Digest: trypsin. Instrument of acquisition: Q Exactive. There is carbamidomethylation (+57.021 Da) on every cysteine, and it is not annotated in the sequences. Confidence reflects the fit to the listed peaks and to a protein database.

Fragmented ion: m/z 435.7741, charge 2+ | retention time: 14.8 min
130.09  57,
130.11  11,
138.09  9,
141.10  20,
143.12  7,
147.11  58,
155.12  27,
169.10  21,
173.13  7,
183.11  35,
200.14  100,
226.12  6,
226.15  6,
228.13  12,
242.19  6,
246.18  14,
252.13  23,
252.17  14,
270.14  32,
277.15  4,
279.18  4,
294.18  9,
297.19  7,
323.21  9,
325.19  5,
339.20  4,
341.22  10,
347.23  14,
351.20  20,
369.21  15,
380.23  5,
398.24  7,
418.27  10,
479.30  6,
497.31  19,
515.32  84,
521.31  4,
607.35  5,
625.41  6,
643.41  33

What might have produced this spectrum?
NLKPATVK (secure)

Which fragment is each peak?
130.09 [y1-NH3], 141.10 [int(PA-CO)], 147.11 [y1], 169.10 [int(PA)], 200.14 [a2], 226.15 [int(KP)], 228.13 [b2], 242.19 [int(LK)], 246.18 [y2], 252.13 [int(PAT-H2O)], 270.14 [int(PAT)], 297.19 [int(KPA)], 339.20 [b3-NH3], 347.23 [y3], 369.21 [int(PATV)], 398.24 [int(KPAT)], 418.27 [y4], 497.31 [y5-H2O], 515.32 [y5], 607.35 [b6-H2O], 643.41 [y6]

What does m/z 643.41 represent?
It is y6 at m/z 643.41: the last 6 residues (KPATVK), charge 1+.

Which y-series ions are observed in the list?
y1, y2, y3, y4, y5 and y6.

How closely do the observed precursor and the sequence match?
Theoretical m/z 435.7740; mass error +0.2 ppm.

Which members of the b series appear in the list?
b2.